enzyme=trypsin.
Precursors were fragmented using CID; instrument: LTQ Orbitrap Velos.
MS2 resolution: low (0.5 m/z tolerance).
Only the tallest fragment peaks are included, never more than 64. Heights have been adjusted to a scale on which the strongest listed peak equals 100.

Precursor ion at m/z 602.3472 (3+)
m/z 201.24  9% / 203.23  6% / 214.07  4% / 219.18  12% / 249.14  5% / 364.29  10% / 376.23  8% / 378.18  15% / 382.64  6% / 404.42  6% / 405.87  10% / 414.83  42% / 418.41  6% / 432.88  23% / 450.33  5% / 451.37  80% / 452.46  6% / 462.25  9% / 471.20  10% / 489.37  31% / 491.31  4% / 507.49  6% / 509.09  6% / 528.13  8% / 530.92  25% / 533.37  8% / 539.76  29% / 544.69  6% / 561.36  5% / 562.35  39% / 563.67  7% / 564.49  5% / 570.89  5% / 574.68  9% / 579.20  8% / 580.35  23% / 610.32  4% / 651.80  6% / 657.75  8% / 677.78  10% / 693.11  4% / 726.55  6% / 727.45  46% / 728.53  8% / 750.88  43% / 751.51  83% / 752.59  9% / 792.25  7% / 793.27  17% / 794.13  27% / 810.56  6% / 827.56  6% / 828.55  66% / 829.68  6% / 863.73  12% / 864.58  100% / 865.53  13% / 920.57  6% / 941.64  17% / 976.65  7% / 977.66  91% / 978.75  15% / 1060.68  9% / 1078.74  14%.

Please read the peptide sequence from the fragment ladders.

The neutral mass of the precursor (m/z 602.3472, 3+) is 1804.020 Da.

y series | from C-terminus | start H2O + H+ (19.018):
y1 451.37: +432.35 = K(+304.21)
y2 580.35: +128.98 = E
y3 727.45: +147.10 = maybe F, or M(+15.99)
y4 828.55: +101.10 = T
y5 941.64: +113.09 = L/I
From the final y ion to the whole peptide (MH+): 863.39 = an unresolved gap

The b ions, taken from the N-terminus, build up from a proton (1.007):
b1 404.42: +403.41 = V with the terminal +304.21
b2 533.37: +128.95 = E
b4 751.51: +218.14 = a gap, perhaps A + F, or A + M(+15.99), or M + S
b5 864.58: +113.07 = L/I
b6 977.66: +113.08 = L/I
b7 1078.74: +101.08 = T
Last b ion to MH+ minus water: 708.28 = an unresolved gap

What the steps support is [+304.2054]-VE<gap 218.14>LLT<gap 147.10>EK[+304.2054]; they leave the rest open. Mass does not tell L from I, so L stands for either.

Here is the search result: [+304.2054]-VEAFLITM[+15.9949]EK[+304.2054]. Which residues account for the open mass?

218.14 Da is AF, whose residues add up to 218.106.
147.10 Da is M[+15.9949], whose residues add up to 147.035.
Its calculated mass is 1804.027 Da, and the precursor gives 1804.020.

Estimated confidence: 0.99
Annotation: y3 2+ at 364.29 | b4 2+ or a1 at 376.23 | b1 at 404.42 | y4 2+ at 414.83 | b5 2+ at 432.88 | y1 at 451.37 | y1 M+1 at 452.46 | y5 2+ at 471.20 | b6 2+ at 489.37 | y6 2+ at 528.13 | b7-H2O 2+ at 530.92 | b2 at 533.37 | b7 2+ at 539.76 | y2 at 580.35 | b9 2+ at 677.78 | y3 at 727.45 | y3 M+1 at 728.53 | b4 at 751.51 | b4 M+1 at 752.59 | y4-H2O at 810.56 | y4 at 828.55 | y4 M+1 at 829.68 | b5 at 864.58 | b5 M+1 at 865.53 | y5 at 941.64 | b6 at 977.66 | b6 M+1 at 978.75 | b7-H2O at 1060.68 | b7 at 1078.74